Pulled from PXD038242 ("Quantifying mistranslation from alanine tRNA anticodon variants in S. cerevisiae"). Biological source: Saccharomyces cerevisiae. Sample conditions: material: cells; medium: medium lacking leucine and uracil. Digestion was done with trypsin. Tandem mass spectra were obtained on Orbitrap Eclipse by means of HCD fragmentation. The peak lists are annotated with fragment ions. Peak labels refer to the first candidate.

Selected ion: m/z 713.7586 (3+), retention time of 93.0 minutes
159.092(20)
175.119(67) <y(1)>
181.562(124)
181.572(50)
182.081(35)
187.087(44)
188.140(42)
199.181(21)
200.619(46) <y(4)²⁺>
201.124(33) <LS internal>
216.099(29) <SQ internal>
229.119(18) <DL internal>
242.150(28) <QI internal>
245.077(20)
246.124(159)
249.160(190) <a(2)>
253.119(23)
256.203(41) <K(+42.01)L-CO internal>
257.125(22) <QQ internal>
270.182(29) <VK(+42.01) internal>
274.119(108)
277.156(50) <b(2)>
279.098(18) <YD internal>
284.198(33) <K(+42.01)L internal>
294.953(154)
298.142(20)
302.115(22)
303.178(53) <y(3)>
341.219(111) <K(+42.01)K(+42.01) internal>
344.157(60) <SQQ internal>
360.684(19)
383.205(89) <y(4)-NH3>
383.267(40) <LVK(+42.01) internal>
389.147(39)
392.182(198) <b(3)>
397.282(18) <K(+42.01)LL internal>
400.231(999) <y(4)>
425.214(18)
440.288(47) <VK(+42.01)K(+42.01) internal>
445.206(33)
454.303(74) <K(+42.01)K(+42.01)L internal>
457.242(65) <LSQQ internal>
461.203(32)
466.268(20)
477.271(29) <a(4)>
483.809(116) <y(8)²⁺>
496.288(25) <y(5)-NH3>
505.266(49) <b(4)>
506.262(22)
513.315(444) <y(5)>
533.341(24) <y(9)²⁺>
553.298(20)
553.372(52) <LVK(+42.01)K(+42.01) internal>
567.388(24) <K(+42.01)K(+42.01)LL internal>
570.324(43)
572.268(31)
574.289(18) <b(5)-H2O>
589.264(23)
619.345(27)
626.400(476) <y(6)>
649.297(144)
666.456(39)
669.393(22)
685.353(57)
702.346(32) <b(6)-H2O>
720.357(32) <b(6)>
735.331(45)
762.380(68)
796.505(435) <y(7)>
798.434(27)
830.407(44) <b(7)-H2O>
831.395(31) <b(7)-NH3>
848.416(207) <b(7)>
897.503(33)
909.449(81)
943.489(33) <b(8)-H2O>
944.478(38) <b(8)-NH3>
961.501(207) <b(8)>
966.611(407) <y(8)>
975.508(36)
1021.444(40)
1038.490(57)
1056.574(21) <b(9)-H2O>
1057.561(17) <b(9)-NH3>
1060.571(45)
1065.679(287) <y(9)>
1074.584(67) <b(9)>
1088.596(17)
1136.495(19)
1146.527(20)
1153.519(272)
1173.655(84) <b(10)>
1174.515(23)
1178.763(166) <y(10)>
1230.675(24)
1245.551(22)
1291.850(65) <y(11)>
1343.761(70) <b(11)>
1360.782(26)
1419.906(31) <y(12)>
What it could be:
* IYDLSQQILVK(+42.01)K(+42.01)LLPGAR [0.90]
Elemental formula: C99H167N25O27
Calculated monoisotopic mass: 2138.2463 Da
Precursor mass error: +3.6 ppm
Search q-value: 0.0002
From protein: Ribosome biogenesis protein ERB1 (ERB1, Q04660)
Residues: 664-681
Neutral mass: 2138.254 Da
Order not fixed by the main ion series: I1-Y2, S5-Q6, G16-A17